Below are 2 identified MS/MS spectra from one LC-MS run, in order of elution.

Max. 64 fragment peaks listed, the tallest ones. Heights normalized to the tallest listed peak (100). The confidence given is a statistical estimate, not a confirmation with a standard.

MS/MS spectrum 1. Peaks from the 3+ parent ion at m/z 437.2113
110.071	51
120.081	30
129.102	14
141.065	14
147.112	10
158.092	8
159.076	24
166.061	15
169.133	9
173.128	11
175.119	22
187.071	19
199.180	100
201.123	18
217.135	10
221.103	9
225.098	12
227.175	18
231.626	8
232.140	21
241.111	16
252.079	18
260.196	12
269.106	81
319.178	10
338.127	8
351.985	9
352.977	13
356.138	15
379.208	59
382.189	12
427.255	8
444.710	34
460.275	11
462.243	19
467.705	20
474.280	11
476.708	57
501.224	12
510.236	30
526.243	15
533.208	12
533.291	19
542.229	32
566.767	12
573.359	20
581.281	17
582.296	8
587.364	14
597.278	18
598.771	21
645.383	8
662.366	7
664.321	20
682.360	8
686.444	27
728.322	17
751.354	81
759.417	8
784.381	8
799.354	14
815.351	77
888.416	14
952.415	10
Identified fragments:
199.180,a2+
269.106,int MH
751.354,y7-CH4SO+
815.351,y7+
379.208,y3+
476.708,y8++
110.071,imm(H)
444.710,y8-CH4SO++
542.229,y9++
120.081,imm(F)
175.119,y1+
598.771,y10++
232.140,y2+
664.321,y6-CH4SO+
467.705,y8-H2O++
462.243,y4-CH4SO+
227.175,b2+
597.278,y5+
728.322,y6+
241.111,int MH-CO
526.243,y4+
356.138,int MHS
888.416,y8-CH4SO+
382.189,int IMH
225.098,int HS
952.415,y8+
784.381,b7+
338.127,int MHS-H2O
158.092,y1-NH3+
Candidate: LIMHSMAM[+15.9949]FGR - almost certain, 99%
Error: -1.6 ppm
Bond coverage: 10 of 10
Protein's organism: Homo sapiens
Order not fixed by the main ion series: none

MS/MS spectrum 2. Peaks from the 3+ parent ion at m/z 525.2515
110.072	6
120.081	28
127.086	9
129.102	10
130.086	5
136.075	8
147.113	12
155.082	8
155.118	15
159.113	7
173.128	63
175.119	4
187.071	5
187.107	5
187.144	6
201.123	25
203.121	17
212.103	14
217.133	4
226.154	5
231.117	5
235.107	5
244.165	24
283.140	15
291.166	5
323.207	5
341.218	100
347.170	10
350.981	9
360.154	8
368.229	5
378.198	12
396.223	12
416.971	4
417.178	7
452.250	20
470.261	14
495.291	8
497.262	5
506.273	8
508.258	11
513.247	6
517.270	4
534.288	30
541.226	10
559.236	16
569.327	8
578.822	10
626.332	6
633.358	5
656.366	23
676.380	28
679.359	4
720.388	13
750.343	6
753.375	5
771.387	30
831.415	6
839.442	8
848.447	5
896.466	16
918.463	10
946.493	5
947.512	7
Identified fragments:
341.218,y3+
173.128,a2+
771.387,y7+
120.081,imm(F)
201.123,b2+
244.165,y2+
656.366,y6+
452.250,y4-H2O+
559.236,b6+
470.261,y4+
147.113,y1+
508.258,y9++
918.463,y8+
541.226,b6-H2O+
129.102,y1-H2O+
127.086,int GP-CO
155.082,int GP
569.327,y5+
360.154,int PFD
417.178,int DGPF
159.113,int SV-CO
753.375,y7-H2O+
226.154,y2-H2O+
323.207,y3-H2O+
130.086,y1-NH3+
187.071,int AD
187.107,int SV
Candidate: SLADDGPFDSVEPPK - almost certain, 99%
Error: +1.2 ppm
Bond coverage: 10 of 14
Protein's organism: Homo sapiens
Order not fixed by the main ion series: S1-L2, A3-G6

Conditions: The sample comes from Homo sapiens. Protease for the digest: trypsin. Which fragmentation method? HCD.